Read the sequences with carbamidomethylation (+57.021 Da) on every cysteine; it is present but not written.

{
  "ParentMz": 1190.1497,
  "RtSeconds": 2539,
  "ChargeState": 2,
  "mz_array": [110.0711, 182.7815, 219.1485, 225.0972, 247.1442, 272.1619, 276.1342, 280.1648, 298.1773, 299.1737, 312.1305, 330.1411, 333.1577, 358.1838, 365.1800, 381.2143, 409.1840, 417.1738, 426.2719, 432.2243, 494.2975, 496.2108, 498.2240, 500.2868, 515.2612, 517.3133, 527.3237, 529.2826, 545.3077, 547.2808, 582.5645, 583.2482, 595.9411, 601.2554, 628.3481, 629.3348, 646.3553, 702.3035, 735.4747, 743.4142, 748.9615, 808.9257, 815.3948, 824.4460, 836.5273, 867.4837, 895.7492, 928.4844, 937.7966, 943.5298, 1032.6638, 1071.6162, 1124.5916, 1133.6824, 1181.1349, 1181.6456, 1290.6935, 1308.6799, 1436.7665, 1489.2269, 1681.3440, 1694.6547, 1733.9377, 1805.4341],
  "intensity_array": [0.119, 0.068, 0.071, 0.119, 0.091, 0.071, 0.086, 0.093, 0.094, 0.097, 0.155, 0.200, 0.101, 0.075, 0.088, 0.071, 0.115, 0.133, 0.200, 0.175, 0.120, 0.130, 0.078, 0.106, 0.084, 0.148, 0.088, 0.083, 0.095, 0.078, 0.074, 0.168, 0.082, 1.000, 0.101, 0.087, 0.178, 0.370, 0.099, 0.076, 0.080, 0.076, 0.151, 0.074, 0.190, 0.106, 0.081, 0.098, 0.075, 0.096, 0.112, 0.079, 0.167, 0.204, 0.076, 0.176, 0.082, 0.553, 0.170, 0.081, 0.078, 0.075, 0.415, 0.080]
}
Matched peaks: 330.1411 (y3 +HSS), 417.1738 (y4 +S), 601.2554 (y6 +PS), 702.3035 (y7 +T), 815.3948 (y8 +L), 928.4844 (y9 +I), 1124.5916 (y11 +PV), 1308.6799 (y13 +PS), 1436.7665 (y14 +K), 1733.9377 (y17 +PTV), 867.4837 (y17^2+), 247.1442 (b2 +VF), 432.2243 (b4 +QG), 545.3077 (b5 +L), 646.3553 (b6 +T), 743.4142 (b7 +P), 943.5298 (b9 +TV), 1071.6162 (b10 +K), 628.3481 (b12^2+ +PS), 312.1305 (y3-18), 583.2482 (y6-18), 1290.6935 (y13-18), 629.3348 (b6-17), 219.1485 (a2), 517.3133 (a5), 1181.1349 (precursor-18^2+), 1181.6456 (precursor-17^2+), 225.0972 (int(SH)), 272.1619 (int(GLT)), 276.1342 (int(FQ)), 280.1648 (int(PTV-18)), 298.1773 (int(PTV)), 299.1737 (int(QGL)), 333.1577 (int(FQG)), 381.2143 (int(PSPV)), 409.1840 (int(PSSH)), 426.2719 (int(PTVK)), 494.2975 (int(PSPVI)), 110.0711 (immonium H)
Putative peptide: VFQGLTPTVKPSPVILTPSSHSS
Confidence in the match: near certain
Calculated mass: 2378.2846 Da | Mass error: +0.1 ppm | Intensity explained: 74% | Precursor neutral mass: 2378.285 Da

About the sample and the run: Experimental condition: run type: standard. Fragmentation | HCD. These are synthetic peptides, not a digest.